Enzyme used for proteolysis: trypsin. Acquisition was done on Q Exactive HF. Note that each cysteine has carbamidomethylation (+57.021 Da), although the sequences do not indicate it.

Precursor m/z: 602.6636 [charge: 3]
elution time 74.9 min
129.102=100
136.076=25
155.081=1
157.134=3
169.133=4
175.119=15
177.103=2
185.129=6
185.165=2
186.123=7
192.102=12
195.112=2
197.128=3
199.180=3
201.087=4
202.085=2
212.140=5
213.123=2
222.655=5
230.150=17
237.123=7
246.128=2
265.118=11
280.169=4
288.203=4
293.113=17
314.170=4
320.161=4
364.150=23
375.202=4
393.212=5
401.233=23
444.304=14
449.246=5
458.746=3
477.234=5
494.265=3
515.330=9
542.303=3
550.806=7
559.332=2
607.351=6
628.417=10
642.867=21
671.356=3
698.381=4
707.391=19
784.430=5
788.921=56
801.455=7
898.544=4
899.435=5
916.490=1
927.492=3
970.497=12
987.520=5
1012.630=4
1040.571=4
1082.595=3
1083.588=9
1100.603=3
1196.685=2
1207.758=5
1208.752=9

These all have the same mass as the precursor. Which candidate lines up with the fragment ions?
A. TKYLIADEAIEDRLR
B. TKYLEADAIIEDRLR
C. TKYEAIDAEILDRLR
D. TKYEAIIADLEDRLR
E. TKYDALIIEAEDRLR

Chosen: D (TKYEAIIADLEDRLR). b and y ions matched in the spectrum: 12 for A, 14 for B, 14 for C, 20 for D and 10 for E.

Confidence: confident
Ion assignments: 788.921 = y(13)++ | 136.076 = imm. Y | 401.233 = y(6)++ | 364.150 = YEA internal | 642.867 = y(11)++ | 707.391 = y(12)++ | 230.150 = b(2)+ | 293.113 = YE internal | 175.119 = y(1)+ | 444.304 = y(3)+ | 970.497 = y(8)-NH3+ | 1083.588 = y(9)-NH3+ | 550.806 = y(9)++ | 801.455 = y(6)+ | 185.129 = AI internal | 607.351 = y(10)++ | 393.212 = b(3)+ | 477.234 = YEAI internal | 222.655 = y(3)++ | 212.140 = b(2)-H2O+ | 987.520 = y(8)+ | 784.430 = y(6)-NH3+ | 314.170 = EAI internal | 288.203 = y(2)+ | 280.169 = y(4)++ | 201.087 = EA internal | 698.381 = y(12)-H2O++ | 375.202 = b(3)-H2O+ | 542.303 = y(4)-NH3+ | 157.134 = AI-CO internal | 458.746 = y(7)++ | 1100.603 = y(9)+ | 1082.595 = y(9)-H2O+ | 494.265 = y(8)++ | 671.356 = y(5)-NH3+ | 559.332 = y(4)+ | 213.123 = b(2)-NH3+ | 916.490 = y(7)+
Likely interfering peptide: YTFGKPVIGNVLLQVR, 3+, precursor 602.02. Ions: 265.118 = b(2)+ | 515.330 = y(4)+ | 628.417 = y(5)+ | 898.544 = y(8)+ | 1207.758 = y(11)+